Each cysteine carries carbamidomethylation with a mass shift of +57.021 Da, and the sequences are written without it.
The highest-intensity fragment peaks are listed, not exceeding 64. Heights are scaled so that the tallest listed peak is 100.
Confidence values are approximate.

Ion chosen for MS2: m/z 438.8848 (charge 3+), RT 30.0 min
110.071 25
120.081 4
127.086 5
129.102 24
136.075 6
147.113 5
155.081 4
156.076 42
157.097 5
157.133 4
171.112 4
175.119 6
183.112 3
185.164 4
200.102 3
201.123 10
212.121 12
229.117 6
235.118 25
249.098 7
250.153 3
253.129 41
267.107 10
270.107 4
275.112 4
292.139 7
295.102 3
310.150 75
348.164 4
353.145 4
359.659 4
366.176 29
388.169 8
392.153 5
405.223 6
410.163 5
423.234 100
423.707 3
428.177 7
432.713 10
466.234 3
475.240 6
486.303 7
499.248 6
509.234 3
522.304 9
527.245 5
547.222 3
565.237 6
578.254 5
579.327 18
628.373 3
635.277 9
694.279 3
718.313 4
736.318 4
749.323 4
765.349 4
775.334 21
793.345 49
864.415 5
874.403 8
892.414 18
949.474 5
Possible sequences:
1. VEHPN(deam)GTGVLGPH [99%]
Mods: deamidation on N5 | Formula: C57H87N17O19 | Cleavages seen: 10 of 12 | Protein: tRNA (uracil-5-)-methyltransferase homolog A (TRMT2A, Q8IZ69) | Taxon: Homo sapiens | Residues the ladder does not order: V1-E2, P4-N5
Peak identities:
110.071  imm H
127.086  GP-CO internal
129.102  GV-CO internal
155.081  GP internal
156.076  y(1)
157.097  GV internal
171.112  LG internal
201.123  a(2)
212.121  y(4)^2
229.117  b(2)
235.118  y(2)-H2O
249.098  EH-H2O internal
253.129  y(2)
267.107  EH internal
270.107  PN(deam)G internal
292.139  y(3)-H2O
310.150  y(3)
348.164  b(3)-H2O
359.659  b(7)-H2O^2
366.176  b(3)
388.169  b(8)-H2O^2
405.223  y(4)-H2O
423.234  y(4)
428.177  PN(deam)GTG internal
466.234  y(10)-H2O^2
475.240  y(10)^2
522.304  y(5)
527.245  PN(deam)GTGV internal
578.254  b(5)
579.327  y(6)
635.277  b(6)
718.313  b(7)-H2O
736.318  b(7)
765.349  a(8)
775.334  b(8)-H2O
793.345  b(8)
864.415  a(9)
874.403  b(9)-H2O
892.414  b(9)
949.474  y(10)

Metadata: Sample species: Homo sapiens. The fragments were produced by HCD.